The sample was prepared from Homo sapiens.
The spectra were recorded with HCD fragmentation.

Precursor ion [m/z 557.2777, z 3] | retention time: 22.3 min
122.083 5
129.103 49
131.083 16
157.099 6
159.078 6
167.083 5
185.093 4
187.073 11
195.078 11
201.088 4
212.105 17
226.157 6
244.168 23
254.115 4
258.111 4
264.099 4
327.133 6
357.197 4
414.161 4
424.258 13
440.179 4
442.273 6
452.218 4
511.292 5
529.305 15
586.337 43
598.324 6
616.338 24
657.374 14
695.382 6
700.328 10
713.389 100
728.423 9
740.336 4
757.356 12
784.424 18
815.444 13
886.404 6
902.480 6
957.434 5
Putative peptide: SAKPNN[Deamidated]SGEAPSSPTPK
Est. probability: 0.50
Could also be: SAKPN[Deamidated]NSGEAPSSPTPK - 0.50
Same sequence; the site is what is uncertain.
From protein: DNA ligase 3 (LIG3, P49916); Position in protein: 230-246; Precursor neutral mass: 1668.811 Da
Matched peaks (first sequence):
122.083 5 ?
129.103 49 y1-H2O
131.083 16 a2
157.099 6 int PS-CO
159.078 6 b2
167.083 5 int PS-H2O
185.093 4 int PS
187.073 11 int GE
195.078 11 ?
201.088 4 int EA
212.105 17 int PN
226.157 6 y2-H2O
244.168 23 y2
254.115 4 ?
258.111 4 int GEA
264.099 4 ?
327.133 6 int PNN[Deamidated]
357.197 4 y7++
414.161 4 ?
424.258 13 y4-H2O
440.179 4 ?
442.273 6 y4
452.218 4 ?
511.292 5 y5-H2O
529.305 15 y5
586.337 43 ?
598.324 6 y6-H2O
616.338 24 y6
657.374 14 ?
695.382 6 y7-H2O
700.328 10 b7
713.389 100 y7
728.423 9 ?
740.336 4 b8-NH3
757.356 12 b8
784.424 18 y8
815.444 13 ?
886.404 6 b9
902.480 6 ?
957.434 5 b10